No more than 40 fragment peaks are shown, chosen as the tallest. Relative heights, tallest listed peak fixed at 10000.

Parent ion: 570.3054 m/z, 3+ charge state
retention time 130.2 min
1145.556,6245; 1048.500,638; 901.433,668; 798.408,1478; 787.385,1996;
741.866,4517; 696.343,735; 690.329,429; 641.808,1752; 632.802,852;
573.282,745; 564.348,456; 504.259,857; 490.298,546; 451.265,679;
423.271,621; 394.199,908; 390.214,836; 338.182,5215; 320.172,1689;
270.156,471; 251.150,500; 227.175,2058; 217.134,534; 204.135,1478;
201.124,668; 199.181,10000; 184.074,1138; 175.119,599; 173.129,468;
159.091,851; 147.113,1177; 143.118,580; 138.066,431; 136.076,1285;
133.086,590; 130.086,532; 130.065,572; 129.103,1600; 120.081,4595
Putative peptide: LISLHPFNPWNWGK
P(correct): 0.99
Elemental formula: C84H117N21O18; Calculated monoisotopic mass: 1707.8885 Da; Mass error: +3.4 ppm; Bond coverage: 12 of 13; Measured neutral mass: 1707.894 Da
Marked peaks:
199.18 → a2
1145.56 → y9
338.18 → int SLH
120.08 → F immonium
741.87 → y12++
227.18 → b2
787.39 → y6
641.81 → y10++
320.17 → int SLH-H2O
129.10 → y1-H2O
204.14 → y2
798.41 → y13++
147.11 → y1
394.20 → y6++
504.26 → y4
159.09 → W immonium
390.21 → y3
573.28 → y9++
451.27 → int ISLH
201.12 → int IS
901.43 → y7
1048.50 → y8
130.09 → y1-NH3
251.15 → int LH
173.13 → int IS-CO
564.35 → b5
690.33 → y5

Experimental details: Source species: Homo sapiens. MS/MS fragmentation: HCD.